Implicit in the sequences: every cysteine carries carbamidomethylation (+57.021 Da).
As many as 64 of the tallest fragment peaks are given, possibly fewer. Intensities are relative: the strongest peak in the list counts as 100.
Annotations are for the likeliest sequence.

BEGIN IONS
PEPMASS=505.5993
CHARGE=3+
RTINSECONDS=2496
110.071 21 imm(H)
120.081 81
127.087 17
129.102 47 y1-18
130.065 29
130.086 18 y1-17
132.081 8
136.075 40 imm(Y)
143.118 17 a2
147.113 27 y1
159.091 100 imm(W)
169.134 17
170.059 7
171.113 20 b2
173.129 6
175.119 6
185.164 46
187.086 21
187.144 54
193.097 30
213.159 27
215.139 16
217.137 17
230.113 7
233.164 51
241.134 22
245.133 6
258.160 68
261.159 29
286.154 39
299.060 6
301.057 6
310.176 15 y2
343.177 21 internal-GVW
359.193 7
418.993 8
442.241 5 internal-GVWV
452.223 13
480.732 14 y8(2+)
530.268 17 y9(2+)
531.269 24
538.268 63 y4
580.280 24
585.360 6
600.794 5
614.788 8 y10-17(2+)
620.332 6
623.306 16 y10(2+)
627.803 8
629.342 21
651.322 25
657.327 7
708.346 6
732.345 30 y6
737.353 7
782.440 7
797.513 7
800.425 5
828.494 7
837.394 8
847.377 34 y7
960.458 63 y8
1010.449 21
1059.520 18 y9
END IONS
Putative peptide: LGVWVLDGHPMYK
Match probability: 99%
PTMs: none | Precursor mass error: +0.6 ppm | Share of listed intensity explained: 42% | Stretches of unproven order: L1-G2, G8-H9, P10-M11

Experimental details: Recorded for this sample: material: salivary glands (mature females); extract: soluble protein, trypsin digest. Proteolysis was carried out with trypsin. Run on Q Exactive Plus.